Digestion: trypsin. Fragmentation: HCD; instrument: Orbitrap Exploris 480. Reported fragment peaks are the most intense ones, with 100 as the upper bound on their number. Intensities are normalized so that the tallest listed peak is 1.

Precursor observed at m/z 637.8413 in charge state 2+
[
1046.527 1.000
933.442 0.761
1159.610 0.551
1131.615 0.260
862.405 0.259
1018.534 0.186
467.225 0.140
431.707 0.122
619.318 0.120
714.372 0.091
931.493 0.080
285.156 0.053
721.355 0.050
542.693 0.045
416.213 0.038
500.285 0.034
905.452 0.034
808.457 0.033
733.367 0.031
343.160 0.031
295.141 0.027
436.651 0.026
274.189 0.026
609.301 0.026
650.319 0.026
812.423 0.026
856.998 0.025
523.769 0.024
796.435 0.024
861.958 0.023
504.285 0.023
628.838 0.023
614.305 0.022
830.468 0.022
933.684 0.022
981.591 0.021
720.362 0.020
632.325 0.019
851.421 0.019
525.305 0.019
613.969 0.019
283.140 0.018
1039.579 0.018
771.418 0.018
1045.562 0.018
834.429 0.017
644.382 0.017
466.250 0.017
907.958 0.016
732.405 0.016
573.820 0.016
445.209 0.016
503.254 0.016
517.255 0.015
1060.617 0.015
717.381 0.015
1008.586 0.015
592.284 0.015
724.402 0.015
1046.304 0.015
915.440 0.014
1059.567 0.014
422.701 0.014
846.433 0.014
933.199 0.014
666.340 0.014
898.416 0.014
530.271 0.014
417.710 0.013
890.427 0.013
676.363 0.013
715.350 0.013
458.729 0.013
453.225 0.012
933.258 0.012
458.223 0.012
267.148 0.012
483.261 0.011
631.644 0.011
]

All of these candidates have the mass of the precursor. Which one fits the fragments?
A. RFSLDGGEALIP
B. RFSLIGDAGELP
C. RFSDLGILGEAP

A, RFSLDGGEALIP.

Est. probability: 99%
Peaks accounted for: {"b5": 619.32, "b7": 733.37, "b8": 862.41, "b8 2+": 431.71, "b9": 933.44, "b9 2+": 467.23, "b10": 1046.53, "b10 2+": 523.77, "b11": 1159.61, "b7-H2O": 715.35, "b8-H2O 2+": 422.70, "b9-H2O": 915.44, "b9-H2O 2+": 458.22, "a9": 905.45, "a10": 1018.53, "a11": 1131.62, "p-H2O 2+": 628.84, "LDGG internal": 343.16, "b9-H2O 2+ iso1": 458.73}